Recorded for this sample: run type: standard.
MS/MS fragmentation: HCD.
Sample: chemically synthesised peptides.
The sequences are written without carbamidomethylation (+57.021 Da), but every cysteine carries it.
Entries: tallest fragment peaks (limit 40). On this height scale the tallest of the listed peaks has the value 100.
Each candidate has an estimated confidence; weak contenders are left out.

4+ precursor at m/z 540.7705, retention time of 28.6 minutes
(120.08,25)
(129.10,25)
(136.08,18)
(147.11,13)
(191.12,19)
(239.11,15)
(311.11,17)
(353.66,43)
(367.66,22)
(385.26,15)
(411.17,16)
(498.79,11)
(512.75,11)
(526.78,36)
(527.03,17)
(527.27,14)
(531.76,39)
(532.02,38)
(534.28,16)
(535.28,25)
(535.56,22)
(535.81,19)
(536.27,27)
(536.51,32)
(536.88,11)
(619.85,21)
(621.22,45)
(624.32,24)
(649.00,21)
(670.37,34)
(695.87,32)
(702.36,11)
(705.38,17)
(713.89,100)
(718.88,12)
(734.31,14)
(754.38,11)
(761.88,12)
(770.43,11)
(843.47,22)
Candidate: GRCSCISTNQGTIHLQSLK, 90%
Mods: only the fixed ones | Chemical formula: C87H150N30O30S2 | Calculated mass: 2159.0576 Da | Error: -2.2 ppm | Explained intensity: 43% | Bonds covered: 6 of 18
Ions assigned:
(120.08,25) none
(129.10,25) y1-18
(136.08,18) none
(147.11,13) y1
(191.12,19) none
(239.11,15) none
(311.11,17) b5^2+
(353.66,43) none
(367.66,22) b6^2+
(385.26,15) none
(411.17,16) b7^2+
(498.79,11) y9^2+
(512.75,11) none
(526.78,36) none
(527.03,17) none
(527.27,14) none
(531.76,39) none
(532.02,38) none
(534.28,16) none
(535.28,25) none
(535.56,22) none
(535.81,19) none
(536.27,27) prec-18^4+
(536.51,32) prec-17^4+
(536.88,11) none
(619.85,21) y11^2+
(621.22,45) b5
(624.32,24) none
(649.00,21) none
(670.37,34) y12^2+
(695.87,32) none
(702.36,11) none
(705.38,17) y13-17^2+
(713.89,100) y13^2+
(718.88,12) none
(734.31,14) b6
(754.38,11) none
(761.88,12) none
(770.43,11) y14^2+
(843.47,22) none